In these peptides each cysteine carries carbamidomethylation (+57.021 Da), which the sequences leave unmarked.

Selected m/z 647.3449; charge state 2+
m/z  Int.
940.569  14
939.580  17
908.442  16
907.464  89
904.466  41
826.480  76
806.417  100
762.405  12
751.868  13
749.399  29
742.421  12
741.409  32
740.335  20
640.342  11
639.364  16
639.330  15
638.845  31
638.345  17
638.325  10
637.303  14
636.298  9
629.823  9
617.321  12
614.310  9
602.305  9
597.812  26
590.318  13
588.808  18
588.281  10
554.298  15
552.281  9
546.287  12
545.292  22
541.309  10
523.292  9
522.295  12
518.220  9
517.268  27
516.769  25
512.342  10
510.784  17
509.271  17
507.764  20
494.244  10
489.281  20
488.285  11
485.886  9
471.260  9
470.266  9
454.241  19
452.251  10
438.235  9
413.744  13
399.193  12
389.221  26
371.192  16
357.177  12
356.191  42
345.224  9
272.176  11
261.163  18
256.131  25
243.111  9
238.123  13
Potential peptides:
* VSSLTGLM[+15.9949]SNIR (near certain)
Modified residues: oxidation on M8 | Error: -0.5 ppm | Matched intensity: 36% | Bonds covered: 7 of 11 | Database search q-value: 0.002 | Termini: one end was not made by the enzyme | Stretches of unproven order: L7-M8, S9-R12
Interpreted peaks: 806.417 y7, 907.464 y8, 749.399 y6, 597.812 y11++, 256.131 b3-H2O, 545.292 b6, 489.281 y4, 454.241 y8++, 588.808 y11-H2O++, 510.784 y9++, 638.345 p-H2O++, 554.298 y10++, 742.421 y7-CH4SO, 522.295 y10-CH4SO++, 470.266 b5-H2O, 471.260 y4-H2O

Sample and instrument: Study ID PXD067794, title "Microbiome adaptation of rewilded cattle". The biological material was derived from Bos taurus. Experimental condition: material: feces; setting: rewilded free-ranging herd, forest and coastal foraging; extract: microbial cell protein, in-gel tryptic digest. Protein cleavage by trypsin. What were the spectra measured on? timsTOF Pro.